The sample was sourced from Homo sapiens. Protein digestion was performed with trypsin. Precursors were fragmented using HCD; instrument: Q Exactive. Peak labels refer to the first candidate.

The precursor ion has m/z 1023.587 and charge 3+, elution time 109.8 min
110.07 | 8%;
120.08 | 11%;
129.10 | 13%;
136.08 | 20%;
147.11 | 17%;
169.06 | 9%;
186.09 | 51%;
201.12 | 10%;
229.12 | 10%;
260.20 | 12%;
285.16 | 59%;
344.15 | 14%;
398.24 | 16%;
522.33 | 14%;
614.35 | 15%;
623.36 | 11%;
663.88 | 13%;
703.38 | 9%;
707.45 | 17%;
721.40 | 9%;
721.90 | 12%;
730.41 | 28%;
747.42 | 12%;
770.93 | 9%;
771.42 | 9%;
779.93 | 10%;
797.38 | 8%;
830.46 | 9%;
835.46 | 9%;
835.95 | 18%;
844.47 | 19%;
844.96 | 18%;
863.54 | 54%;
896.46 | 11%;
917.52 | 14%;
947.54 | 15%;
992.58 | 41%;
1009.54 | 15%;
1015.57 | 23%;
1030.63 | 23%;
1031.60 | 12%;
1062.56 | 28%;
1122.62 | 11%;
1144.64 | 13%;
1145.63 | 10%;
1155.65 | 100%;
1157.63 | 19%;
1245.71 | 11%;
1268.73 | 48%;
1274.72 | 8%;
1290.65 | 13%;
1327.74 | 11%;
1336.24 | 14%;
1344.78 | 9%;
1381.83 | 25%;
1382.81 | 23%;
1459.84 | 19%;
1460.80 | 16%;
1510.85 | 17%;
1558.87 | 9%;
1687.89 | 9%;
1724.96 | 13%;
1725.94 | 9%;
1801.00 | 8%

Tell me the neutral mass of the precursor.
M = (m/z − 1.00728) × 3 = 3067.739 Da.

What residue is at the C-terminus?
Lysine, K.

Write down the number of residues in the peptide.
Residues: 27.

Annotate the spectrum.
147.11 [y1]; 260.20 [y2]; 522.33 [y4]; 707.45 [y5]; 863.54 [y7]; 992.58 [y8]; 1155.65 [y9]; 1268.73 [y10]; 1381.83 [y11]; 1510.85 [y12]; 1724.96 [y14]; 1336.24 [y23^2+]; 186.09 [b2]; 285.16 [b3]; 398.24 [b4]; 703.38 [b7]; 917.52 [b9]; 1030.63 [b10]; 1144.64 [b11]; 1245.71 [b12]; 623.36 [b12^2+]; 1344.78 [b13]; 730.41 [b14^2+]; 1558.87 [b15]; 779.93 [b15^2+]; 1687.89 [b16]; 844.47 [b16^2+]; 1801.00 [b17]; 129.10 [y1-H2O]; 747.42 [y12-NH3^2+]; 169.06 [b2-NH3]; 614.35 [b12-H2O^2+]; 1327.74 [b13-NH3]; 663.88 [b13-H2O^2+]; 721.40 [b14-H2O^2+]; 721.90 [b14-NH3^2+]; 770.93 [b15-H2O^2+]; 771.42 [b15-NH3^2+]; 835.46 [b16-H2O^2+]; 835.95 [b16-NH3^2+]; 201.12 [internal TV]; 229.12 [internal VE]; 344.15 [internal DVE]; 110.07 [immonium H]; 136.08 [immonium Y]

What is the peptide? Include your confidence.
1. GQVLPAHTLLNTVDVELIYEGVK(cam)YVLK | very likely, 90%

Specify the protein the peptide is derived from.
Acetyl-CoA carboxylase 1 (ACACA, Q13085), residues 658 to 684.